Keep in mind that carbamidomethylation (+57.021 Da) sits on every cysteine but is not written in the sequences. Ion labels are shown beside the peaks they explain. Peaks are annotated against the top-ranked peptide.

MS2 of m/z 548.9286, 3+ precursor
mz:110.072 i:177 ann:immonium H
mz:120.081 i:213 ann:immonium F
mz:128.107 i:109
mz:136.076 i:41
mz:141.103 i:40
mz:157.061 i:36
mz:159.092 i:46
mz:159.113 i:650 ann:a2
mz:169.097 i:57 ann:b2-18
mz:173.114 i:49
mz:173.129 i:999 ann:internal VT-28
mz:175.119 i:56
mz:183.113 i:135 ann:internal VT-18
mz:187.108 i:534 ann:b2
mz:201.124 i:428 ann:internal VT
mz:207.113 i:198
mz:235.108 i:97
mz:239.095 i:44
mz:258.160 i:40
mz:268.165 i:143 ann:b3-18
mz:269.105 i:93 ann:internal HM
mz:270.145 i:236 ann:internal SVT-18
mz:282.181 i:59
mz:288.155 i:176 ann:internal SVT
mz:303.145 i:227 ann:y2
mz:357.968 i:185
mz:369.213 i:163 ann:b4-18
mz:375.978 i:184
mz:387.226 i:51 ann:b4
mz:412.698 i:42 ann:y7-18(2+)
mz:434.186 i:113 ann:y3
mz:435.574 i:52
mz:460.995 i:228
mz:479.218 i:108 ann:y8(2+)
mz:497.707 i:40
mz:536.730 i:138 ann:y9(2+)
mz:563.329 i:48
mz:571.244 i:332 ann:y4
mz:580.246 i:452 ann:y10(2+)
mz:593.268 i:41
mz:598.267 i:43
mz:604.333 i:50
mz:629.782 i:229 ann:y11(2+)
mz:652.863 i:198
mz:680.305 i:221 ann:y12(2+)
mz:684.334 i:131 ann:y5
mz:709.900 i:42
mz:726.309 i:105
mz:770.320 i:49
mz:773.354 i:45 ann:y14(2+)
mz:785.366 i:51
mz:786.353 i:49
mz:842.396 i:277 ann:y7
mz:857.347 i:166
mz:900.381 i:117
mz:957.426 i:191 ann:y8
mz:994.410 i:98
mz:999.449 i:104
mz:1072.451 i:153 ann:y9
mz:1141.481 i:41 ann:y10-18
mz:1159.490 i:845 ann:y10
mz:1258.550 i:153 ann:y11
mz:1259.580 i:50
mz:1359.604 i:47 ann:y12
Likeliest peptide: VSVTVSDDGTLHMHF
Confidence: 0.99
Modifications: none; Elemental formula: C71H109N19O24S; Precursor mass error: +1.6 ppm; Matched intensity: 74%; Bonds covered: 12 of 14; Protein match: RNA-binding protein NOB1 (NOB1, Q9ULX3); Taxon: Homo sapiens; Order taken from the database: G9-T10, H14-F15

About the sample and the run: The sample was taken from Homo sapiens. Fragmentation mode: HCD.